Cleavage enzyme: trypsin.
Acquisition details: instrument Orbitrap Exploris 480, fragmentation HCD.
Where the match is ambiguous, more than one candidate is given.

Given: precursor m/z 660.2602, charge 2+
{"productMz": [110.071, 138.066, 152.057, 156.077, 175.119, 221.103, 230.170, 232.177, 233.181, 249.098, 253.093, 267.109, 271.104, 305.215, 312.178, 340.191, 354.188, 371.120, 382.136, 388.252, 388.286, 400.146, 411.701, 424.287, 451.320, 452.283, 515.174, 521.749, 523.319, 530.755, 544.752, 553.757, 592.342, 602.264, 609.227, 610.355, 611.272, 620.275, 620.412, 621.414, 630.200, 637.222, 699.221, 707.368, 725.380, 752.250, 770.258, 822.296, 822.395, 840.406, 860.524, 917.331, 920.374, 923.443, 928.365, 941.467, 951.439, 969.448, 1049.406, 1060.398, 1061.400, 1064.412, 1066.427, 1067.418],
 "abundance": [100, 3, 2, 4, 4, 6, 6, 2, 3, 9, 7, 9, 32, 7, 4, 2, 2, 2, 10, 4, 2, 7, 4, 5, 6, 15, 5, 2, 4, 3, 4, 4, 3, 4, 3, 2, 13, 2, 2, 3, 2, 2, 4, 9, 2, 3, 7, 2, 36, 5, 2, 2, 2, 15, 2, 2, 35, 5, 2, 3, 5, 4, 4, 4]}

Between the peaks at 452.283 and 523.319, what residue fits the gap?
Gap of 71.036 observed, consistent with residue mass 71.037 for alanine (A).

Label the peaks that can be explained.
271.104 -> y2 +HD, 400.146 -> y3 +E, 515.174 -> y4 +D, 630.200 -> y5 +D, 452.283 -> b1 +[TMTpro]-F, 523.319 -> b2 +A, 920.374 -> b5 +S[Phospho]DD, 1049.406 -> b6 +E, 253.093 -> y2-H2O, 382.136 -> y3-H2O, 699.221 -> y6-H3PO4, 770.258 -> y7-H3PO4, 592.342 -> b3-H3PO4, 707.368 -> b4-H3PO4, 822.395 -> b5-H3PO4, 951.439 -> b6-H3PO4, 544.752 -> b7-H3PO4++, 424.287 -> a1, 611.272 -> precursor-H3PO4++, 249.098 -> int EH-H2O, 267.109 -> int EH, 110.071 -> immonium H, 305.215 -> whole tag

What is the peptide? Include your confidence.
[TMTpro]-FAS[Phospho]DDEHD
Assignment confidence: 0.99

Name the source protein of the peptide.
Lupus La protein (SSB, P05455), residues 364 to 371.

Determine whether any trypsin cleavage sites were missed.
No site was missed.

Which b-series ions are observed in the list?
b1, b2, b5 and b6.